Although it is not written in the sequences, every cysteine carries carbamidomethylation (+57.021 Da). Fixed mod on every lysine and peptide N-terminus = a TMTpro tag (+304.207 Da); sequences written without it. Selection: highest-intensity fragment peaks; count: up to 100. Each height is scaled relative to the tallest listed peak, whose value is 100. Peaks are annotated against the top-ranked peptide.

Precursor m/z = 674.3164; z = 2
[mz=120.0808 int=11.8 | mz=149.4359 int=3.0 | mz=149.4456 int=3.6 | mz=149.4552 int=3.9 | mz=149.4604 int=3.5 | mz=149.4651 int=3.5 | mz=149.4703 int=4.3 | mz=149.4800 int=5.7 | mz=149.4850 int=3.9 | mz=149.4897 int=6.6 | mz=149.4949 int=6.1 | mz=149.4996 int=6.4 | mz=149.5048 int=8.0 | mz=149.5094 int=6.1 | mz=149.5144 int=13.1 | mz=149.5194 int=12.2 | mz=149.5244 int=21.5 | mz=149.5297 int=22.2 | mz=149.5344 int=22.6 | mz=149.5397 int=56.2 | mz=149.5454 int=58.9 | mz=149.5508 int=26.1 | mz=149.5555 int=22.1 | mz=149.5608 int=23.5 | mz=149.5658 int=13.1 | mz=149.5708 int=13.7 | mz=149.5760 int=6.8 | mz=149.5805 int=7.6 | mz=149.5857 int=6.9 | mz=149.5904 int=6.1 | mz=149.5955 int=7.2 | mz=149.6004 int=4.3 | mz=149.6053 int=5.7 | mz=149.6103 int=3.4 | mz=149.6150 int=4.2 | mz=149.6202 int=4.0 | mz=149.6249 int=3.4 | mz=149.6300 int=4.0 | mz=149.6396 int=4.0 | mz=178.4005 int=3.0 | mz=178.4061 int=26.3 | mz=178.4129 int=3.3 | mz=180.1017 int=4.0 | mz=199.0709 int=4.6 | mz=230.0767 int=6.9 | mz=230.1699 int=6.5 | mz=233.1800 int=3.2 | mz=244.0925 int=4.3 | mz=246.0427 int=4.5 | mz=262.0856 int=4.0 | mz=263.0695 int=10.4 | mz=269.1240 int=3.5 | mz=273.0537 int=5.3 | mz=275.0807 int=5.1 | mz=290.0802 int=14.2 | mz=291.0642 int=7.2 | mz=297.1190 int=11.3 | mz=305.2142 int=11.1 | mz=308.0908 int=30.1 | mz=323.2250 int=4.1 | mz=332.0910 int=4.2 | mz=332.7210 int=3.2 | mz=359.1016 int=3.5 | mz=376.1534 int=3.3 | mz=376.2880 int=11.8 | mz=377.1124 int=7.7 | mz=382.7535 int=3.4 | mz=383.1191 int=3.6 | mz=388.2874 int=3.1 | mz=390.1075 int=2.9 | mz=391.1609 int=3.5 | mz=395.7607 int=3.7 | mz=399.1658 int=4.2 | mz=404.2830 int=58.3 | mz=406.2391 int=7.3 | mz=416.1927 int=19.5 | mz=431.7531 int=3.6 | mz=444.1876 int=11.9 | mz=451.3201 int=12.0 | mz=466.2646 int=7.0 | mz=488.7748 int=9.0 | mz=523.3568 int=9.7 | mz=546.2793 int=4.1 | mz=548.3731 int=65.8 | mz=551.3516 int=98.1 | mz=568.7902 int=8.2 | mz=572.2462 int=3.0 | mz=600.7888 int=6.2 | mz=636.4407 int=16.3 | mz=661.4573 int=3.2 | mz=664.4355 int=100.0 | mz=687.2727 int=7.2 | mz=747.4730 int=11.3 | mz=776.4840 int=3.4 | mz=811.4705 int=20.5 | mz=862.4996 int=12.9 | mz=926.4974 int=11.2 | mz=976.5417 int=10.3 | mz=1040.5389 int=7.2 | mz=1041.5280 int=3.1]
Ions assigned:
  308.0908 y2
  404.2830 b1
  551.3516 b2
  664.4355 b3
  811.4705 b4
  926.4974 b5
  1040.5389 b6
  290.0802 y2-18
  747.4730 b4-64
  862.4996 b5-64
  976.5417 b6-64
  376.2880 a1
  523.3568 a2
  636.4407 a3
  376.1534 internal IM(ox)D
  377.1124 internal M(ox)DN
  390.1075 internal DNC
  120.0808 imm. F
  305.2142 cleaved tag
Possible sequences:
1. VFIM(ox)DNCE, probability 0.99
PTMs: oxidation on M4 | Molecular formula: C51[13C]7H91N11[15N]2O19S2 | Theoretical neutral mass: 1346.6171 Da | Cleavages seen: 6 of 7 | Protein: Heat shock protein HSP 90-alpha (HSP90AA1, P07900) | Residues: 368-375 | Taxon: Homo sapiens | Peptide ends: one end was not made by the enzyme

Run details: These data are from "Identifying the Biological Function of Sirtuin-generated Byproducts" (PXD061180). The sample derives from Homo sapiens. Experimental condition: strain: HCT116; material: cell lysate; extract: soluble fraction after 48-58 °C heat gradient; multiplexed treatments: water control, O-acetyl-ADP-ribose, ADP-ribose, nicotinamide, NAD, AMP (1 mM each). Proteolytic enzyme: trypsin. Instrument used: Orbitrap Fusion Lumos. Fragmentation used: HCD.